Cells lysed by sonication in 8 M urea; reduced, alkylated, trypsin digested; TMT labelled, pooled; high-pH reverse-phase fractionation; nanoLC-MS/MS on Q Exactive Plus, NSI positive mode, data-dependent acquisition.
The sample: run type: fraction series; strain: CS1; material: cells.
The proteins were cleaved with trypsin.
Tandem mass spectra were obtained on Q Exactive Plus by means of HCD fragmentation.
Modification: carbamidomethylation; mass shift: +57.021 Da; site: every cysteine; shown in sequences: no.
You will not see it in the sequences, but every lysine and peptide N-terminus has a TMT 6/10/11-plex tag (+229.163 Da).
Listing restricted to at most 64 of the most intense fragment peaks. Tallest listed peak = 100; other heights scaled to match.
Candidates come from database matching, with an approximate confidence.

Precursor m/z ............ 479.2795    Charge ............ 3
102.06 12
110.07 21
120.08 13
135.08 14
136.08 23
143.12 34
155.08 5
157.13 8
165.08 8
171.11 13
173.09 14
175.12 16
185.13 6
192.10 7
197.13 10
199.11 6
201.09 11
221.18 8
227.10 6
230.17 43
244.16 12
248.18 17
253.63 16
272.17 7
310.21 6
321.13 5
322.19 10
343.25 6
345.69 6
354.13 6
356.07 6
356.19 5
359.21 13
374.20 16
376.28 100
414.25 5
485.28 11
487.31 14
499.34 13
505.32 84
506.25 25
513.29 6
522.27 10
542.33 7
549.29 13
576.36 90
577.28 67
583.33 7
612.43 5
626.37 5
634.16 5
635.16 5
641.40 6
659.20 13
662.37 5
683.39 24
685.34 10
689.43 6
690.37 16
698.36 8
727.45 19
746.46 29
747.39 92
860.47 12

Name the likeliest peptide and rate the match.
EM(ox)ALGLAEK (near certain)

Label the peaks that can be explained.
y1 = 376.28 | y2 = 505.32 | y3 = 576.36 | y4 = 689.43 | y5 = 746.46 | b1 = 359.21 | b2 = 506.25 | b3 = 577.28 | b4 = 690.37 | b5 = 747.39 | b6 = 860.47 | y2-H2O = 487.31 | y2-H2O++ = 244.16 | b3-CH4SO = 513.29 | b4-CH4SO = 626.37 | b5-CH4SO = 683.39 | a3 = 549.29 | a4 = 662.37 | LG-CO internal = 143.12 | AL-CO internal = 157.13 | LG internal = 171.11 | AE-CO internal = 173.09 | AL internal = 185.13 | AE internal = 201.09 | immonium E = 102.06 | tag ion = 230.17

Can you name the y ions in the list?
y1, y2, y3, y4 and y5.

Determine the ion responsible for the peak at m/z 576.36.
m/z 576.36 is assigned as y3, that is, the last 3 residues (AEK), charge 1+.

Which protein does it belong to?
RNA-binding protein KhpB (khpB, A0A6P1ZNG0), residues 155 to 163.